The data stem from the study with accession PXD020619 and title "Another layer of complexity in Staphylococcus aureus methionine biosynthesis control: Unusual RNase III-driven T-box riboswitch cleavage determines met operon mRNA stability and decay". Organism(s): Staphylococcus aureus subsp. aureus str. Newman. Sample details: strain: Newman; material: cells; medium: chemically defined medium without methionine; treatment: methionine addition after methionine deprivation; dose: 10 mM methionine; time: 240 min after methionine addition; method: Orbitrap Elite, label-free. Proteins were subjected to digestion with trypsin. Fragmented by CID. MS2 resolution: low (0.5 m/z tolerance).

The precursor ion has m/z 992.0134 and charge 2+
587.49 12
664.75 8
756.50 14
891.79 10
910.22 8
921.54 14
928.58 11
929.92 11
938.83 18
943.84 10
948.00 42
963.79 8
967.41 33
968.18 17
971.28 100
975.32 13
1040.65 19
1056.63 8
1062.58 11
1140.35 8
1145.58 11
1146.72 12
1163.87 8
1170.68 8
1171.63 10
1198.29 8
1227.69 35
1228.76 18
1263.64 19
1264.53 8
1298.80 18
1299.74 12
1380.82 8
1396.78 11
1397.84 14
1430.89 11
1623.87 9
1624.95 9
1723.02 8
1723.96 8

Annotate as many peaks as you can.
- y5+, 587.49
- b7+, 756.50
- y8+, 928.58
- y9+, 1056.63
- y10+, 1170.68
- y11+, 1227.69
- y11+ M+1, 1228.76
- y12+, 1298.80
- y12+ M+1, 1299.74
- y13-NH3+, 1380.82
- b13+, 1396.78
- y13+, 1397.84
- b15+, 1623.87
- b15+ M+1, 1624.95
- b16+, 1723.02
- b16+ M+1, 1723.96

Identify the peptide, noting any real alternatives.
{"DLLDEVAGNQNNINLVNK": "99%"}

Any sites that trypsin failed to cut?
There are none.